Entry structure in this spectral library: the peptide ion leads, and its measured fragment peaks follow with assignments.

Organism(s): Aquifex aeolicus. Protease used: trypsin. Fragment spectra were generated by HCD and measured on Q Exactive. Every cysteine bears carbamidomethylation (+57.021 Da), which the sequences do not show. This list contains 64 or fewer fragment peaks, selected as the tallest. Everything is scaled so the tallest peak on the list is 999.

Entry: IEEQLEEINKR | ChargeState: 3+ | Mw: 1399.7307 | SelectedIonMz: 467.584
Peak m/z & Height & ion \\
166.09 & 120 &  \\
175.12 & 702 & y1 \\
185.16 & 257 &  \\
197.13 & 164 &  \\
199.18 & 202 &  \\
213.16 & 113 &  \\
215.14 & 999 & a2 \\
231.10 & 142 & internal EE-CO \\
233.13 & 122 &  \\
240.10 & 293 & internal EQ-H2O \\
241.08 & 227 & internal EE-H2O \\
243.13 & 473 & b2 \\
246.18 & 118 &  \\
247.11 & 97 &  \\
249.16 & 163 &  \\
258.11 & 263 & internal EQ \\
259.09 & 172 & internal EE \\
303.21 & 111 & y2 \\
310.18 & 120 &  \\
353.18 & 152 &  \\
369.14 & 409 & internal EEQ-H2O \\
372.17 & 92 & b3 \\
376.18 & 158 &  \\
385.71 & 101 & y6-H2O(2+) \\
387.15 & 102 & internal EEQ \\
394.71 & 122 & y6(2+) \\
417.26 & 407 & y3 \\
435.25 & 89 &  \\
450.20 & 93 &  \\
451.26 & 289 & y7(2+) \\
458.25 & 99 &  \\
482.22 & 114 & b4-H2O \\
500.23 & 109 & b4 \\
506.28 & 262 & y8-H2O(2+) \\
506.78 & 424 & y8-NH3(2+) \\
515.29 & 125 & y8(2+) \\
530.34 & 341 & y4 \\
560.30 & 85 &  \\
562.29 & 189 &  \\
570.81 & 388 & y9-H2O(2+) \\
579.81 & 382 & y9(2+) \\
586.36 & 90 &  \\
618.31 & 93 &  \\
635.33 & 451 & y10-H2O(2+) \\
644.33 & 643 & y10(2+) \\
658.35 & 123 &  \\
659.38 & 796 & y5 \\
672.39 & 117 &  \\
675.35 & 91 &  \\
687.33 & 118 &  \\
690.36 & 115 &  \\
705.34 & 115 &  \\
706.35 & 239 &  \\
722.35 & 182 &  \\
731.40 & 103 &  \\
770.41 & 103 & y6-H2O \\
771.42 & 131 &  \\
788.43 & 997 & y6 \\
814.35 & 154 &  \\
819.43 & 205 &  \\
822.42 & 93 &  \\
901.51 & 744 & y7 \\
903.51 & 101 &  \\
1029.57 & 157 & y8 \\
Reliability: 0.99

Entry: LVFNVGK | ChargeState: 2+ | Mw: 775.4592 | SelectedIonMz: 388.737
Peak m/z & Height & ion \\
159.09 & 13 &  \\
167.06 & 12 &  \\
169.10 & 12 &  \\
183.11 & 13 &  \\
185.16 & 924 & a2 \\
186.12 & 80 & y2-H2O \\
187.11 & 18 & y2-NH3 \\
201.12 & 66 &  \\
204.13 & 298 & y2 \\
213.16 & 158 & b2 \\
214.12 & 29 & internal NV \\
217.10 & 15 &  \\
218.15 & 15 &  \\
219.15 & 31 & internal VF-CO \\
223.06 & 24 &  \\
234.12 & 20 & internal FN-CO \\
245.09 & 27 &  \\
247.14 & 29 & internal VF \\
250.17 & 13 &  \\
251.10 & 40 &  \\
258.14 & 11 &  \\
262.12 & 391 & internal FN \\
271.14 & 19 & internal NVG \\
299.06 & 14 &  \\
299.13 & 12 &  \\
303.20 & 289 & y3 \\
317.22 & 11 &  \\
332.19 & 10 & y6(2+) \\
355.07 & 12 &  \\
355.20 & 11 &  \\
361.19 & 168 & internal VFN \\
361.23 & 12 &  \\
382.21 & 10 &  \\
400.22 & 49 & y4-NH3 \\
401.18 & 10 &  \\
401.29 & 10 &  \\
417.25 & 153 & y4 \\
418.21 & 28 & internal FNVG \\
428.21 & 21 &  \\
432.26 & 32 &  \\
448.22 & 13 &  \\
460.25 & 25 & internal VFNV \\
498.34 & 45 &  \\
529.28 & 12 &  \\
545.33 & 16 &  \\
546.33 & 33 &  \\
547.28 & 41 & y5-NH3 \\
548.29 & 13 &  \\
564.31 & 999 & y5 \\
663.38 & 304 & y6 \\
663.49 & 15 &  \\
665.38 & 16 &  \\
Reliability: 0.99